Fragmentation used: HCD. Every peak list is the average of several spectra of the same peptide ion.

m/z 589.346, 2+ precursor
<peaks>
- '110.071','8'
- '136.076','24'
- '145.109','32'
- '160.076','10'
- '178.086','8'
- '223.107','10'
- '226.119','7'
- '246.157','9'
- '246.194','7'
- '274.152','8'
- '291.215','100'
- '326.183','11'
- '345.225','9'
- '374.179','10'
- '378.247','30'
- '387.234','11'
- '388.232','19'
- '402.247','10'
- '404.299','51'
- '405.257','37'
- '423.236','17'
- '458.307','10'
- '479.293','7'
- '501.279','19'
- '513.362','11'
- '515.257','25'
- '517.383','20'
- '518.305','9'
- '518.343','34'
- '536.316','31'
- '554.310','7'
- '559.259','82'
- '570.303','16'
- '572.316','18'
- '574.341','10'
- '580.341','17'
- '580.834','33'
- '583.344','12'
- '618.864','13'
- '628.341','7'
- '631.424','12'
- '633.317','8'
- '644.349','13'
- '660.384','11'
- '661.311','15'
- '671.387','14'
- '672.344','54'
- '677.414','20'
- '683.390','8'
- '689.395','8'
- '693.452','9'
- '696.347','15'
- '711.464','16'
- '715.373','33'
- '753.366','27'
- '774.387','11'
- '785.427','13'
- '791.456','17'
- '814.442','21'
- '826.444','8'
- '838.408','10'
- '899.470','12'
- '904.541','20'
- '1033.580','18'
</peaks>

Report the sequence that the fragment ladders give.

For precursor m/z 589.346 and charge 2+: neutral mass 1176.677 Da.

Reading the y ions from the C-terminus, with water plus a proton (19.018) as the start:
y1 291.215: +272.197 = K(+144.10)
y2 404.299: +113.084 = L/I
y3 517.383: +113.084 = L/I
y? 677.414: +160.031 = a gap that could be C + G
y? 791.456: +114.042 = N
y? 904.541: +113.085 = L/I
Subtract the last y ion from the whole peptide (MH+): 273.14 = E with the terminal +144.10

In the b series, reading runs from the N-terminus and begins at a proton (1.007):
b1 274.152: +273.145 = E with the terminal +144.10
b2 387.234: +113.082 = L/I
b3 501.279: +114.045 = N
b? 661.311: +160.032 = a gap that could be C + G
b? 774.387: +113.076 = L/I
From the final b ion to the whole peptide (MH+ minus water): 385.29 = a gap that could be K(+144.10) + L/I

Reading, N- to C-terminus: (+144.10)-ELN(160.032 Da)LLK(+144.10) (unresolved stretches are given as masses). L is written for L/I.

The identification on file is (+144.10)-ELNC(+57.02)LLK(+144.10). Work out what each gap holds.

160.032 Da is C(+57.02), whose residues add up to 160.031.
Total: 1176.678 Da calculated, 1176.677 Da from the precursor.

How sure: confident, 99%
Matched peaks:
* 291.215 = y1
* 404.299 = y2
* 580.834 = precursor-NH3++
* 145.109 = intact tag
* 904.541 = y6
* 517.383 = y3
* 677.414 = y4
* 501.279 = b3
* 580.341 = precursor-H2O++
* 791.456 = y5
* 661.311 = b4
* 774.387 = b5
* 387.234 = b2
* 660.384 = y4-NH3
* 246.157 = a1
* 633.317 = a4
* 274.152 = b1